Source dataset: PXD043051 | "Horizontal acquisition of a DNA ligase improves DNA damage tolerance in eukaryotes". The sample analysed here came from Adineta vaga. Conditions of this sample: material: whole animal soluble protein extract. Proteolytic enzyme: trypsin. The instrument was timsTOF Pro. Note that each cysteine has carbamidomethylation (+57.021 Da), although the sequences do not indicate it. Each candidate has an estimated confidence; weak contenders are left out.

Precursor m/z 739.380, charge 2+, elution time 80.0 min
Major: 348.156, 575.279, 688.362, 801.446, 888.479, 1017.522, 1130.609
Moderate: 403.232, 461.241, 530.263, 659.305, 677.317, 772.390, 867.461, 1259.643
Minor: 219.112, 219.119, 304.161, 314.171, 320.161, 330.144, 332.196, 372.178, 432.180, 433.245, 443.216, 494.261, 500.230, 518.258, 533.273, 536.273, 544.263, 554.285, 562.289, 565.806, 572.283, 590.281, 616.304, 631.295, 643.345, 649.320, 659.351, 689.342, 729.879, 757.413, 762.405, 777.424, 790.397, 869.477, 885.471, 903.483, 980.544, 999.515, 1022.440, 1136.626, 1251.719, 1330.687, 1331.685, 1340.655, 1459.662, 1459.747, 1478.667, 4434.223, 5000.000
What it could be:
#1 FAELESILGDIDR - high
Mods: none | Molecular formula: C65H104N16O23 | Calculated mass: 1476.7460 Da | Bonds covered: 10 of 12 | Observed mass: 1476.745 Da
Peak labels:
- 219.112: b2
- 314.171: AEL internal
- 320.161: a3
- 330.144: b3-H2O
- 348.156: b3
- 372.178: ELE internal
- 403.232: y3
- 433.245: a4
- 443.216: AELE internal
- 461.241: b4
- 518.258: y4
- 562.289: a5
- 565.806: y10++
- 575.279: y5
- 590.281: b5
- 649.320: a6
- 659.305: b6-H2O
- 677.317: b6
- 688.362: y6
- 762.405: a7
- 772.390: b7-H2O
- 790.397: b7
- 801.446: y7
- 885.471: b8-H2O
- 888.479: y8
- 903.483: b8
- 999.515: y9-H2O
- 1017.522: y9
- 1130.609: y10
- 1259.643: y11
- 1330.687: y12
- 1331.685: y12 isotope